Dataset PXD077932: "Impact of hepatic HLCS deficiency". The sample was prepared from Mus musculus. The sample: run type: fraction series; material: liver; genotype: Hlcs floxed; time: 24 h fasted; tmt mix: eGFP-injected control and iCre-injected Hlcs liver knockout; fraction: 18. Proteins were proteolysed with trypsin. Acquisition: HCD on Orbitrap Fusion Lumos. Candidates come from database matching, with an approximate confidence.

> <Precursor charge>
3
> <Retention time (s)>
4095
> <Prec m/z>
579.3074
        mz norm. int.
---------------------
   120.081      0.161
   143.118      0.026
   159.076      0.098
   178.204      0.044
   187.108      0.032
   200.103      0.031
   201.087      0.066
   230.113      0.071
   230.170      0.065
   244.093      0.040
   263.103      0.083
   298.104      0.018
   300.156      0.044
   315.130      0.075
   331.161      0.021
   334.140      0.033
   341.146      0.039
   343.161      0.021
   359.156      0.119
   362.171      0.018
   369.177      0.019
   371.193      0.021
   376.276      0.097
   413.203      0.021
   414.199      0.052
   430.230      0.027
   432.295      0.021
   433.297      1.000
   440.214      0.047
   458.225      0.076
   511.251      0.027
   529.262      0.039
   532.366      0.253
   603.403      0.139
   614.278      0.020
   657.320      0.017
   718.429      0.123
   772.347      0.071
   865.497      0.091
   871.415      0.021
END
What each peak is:
y1 +K(tmt) 376.28
y2 +G 433.30
y3 +V 532.37
y4 +A 603.40
y5 +D 718.43
y6 +F 865.50
b2 +SA 159.08
b3 +A 230.11
b4 +E 359.16
b5 +V 458.23
b6 +A 529.26
b7 +Q 657.32
b8 +D 772.35
b9 +V 871.42
b4-H2O 341.15
b5-H2O 440.21
b6-H2O 511.25
a4 331.16
a5 430.23
internal-AQ 200.10
internal-AE 201.09
internal-QD 244.09
internal-FD 263.10
internal-AEV 300.16
internal-AQD 315.13
internal-FDA 334.14
internal-QDV 343.16
internal-DVF 362.17
internal-AAEV 371.19
internal-VAQD 414.20
F immonium 120.08
tag ion 230.17
Leading candidate: SAAEVAQDVFDAVGK(tmt) 99%
Share of listed intensity explained: 94%
Bonds covered: 13 of 14
From protein: Dehydrogenase/reductase SDR family member 7B (Dhrs7b, Q99J47)
Species: Mus musculus
Precursor neutral mass: 1734.900 Da
Order taken from the database: S1-A2